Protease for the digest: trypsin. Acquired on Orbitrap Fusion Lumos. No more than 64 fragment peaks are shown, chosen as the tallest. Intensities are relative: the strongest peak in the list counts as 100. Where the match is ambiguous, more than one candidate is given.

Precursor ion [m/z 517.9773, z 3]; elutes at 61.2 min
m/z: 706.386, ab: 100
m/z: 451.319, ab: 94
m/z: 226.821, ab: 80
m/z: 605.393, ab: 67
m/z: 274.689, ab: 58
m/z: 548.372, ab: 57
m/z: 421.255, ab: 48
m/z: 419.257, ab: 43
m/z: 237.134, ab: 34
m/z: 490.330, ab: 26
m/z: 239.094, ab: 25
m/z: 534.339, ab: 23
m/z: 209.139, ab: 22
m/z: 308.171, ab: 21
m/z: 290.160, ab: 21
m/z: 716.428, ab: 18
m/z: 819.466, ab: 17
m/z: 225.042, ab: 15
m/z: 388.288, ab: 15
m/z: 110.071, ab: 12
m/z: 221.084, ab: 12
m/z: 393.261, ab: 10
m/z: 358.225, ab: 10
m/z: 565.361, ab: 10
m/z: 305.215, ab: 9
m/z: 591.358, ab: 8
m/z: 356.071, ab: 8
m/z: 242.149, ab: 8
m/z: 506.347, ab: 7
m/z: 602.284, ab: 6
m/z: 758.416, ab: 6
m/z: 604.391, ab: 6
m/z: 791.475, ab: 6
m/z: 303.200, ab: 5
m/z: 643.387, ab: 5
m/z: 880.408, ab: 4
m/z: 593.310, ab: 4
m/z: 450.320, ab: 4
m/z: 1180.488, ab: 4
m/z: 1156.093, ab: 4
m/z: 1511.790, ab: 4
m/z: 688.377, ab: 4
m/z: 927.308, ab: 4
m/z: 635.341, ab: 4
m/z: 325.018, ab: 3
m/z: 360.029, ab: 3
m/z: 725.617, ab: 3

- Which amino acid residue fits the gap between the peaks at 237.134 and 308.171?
  The step is 71.037; alanine (A) has residue mass 71.037 and matches it.

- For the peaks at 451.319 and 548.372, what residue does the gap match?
  The separation is 97.053, consistent with proline (P) at residue mass 97.053.

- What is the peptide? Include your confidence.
  HVAILGDLQGPK[TMTpro]
Match confidence: 99%

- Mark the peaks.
  110.071,immonium H
209.139,a(2)
237.134,b(2)
242.149,int LQ
274.689,y(2)²⁺
290.160,b(3)-H2O
303.200,y(3)²⁺
305.215,tag ion
308.171,b(3)
393.261,a(4)
421.255,b(4)
451.319,y(1)
506.347,a(5)
534.339,b(5)
548.372,y(2)
591.358,b(6)
605.393,y(3)
688.377,b(7)-H2O
706.386,b(7)
716.428,y(4)-NH3
791.475,a(8)
819.466,b(8)

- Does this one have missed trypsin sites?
  There are none.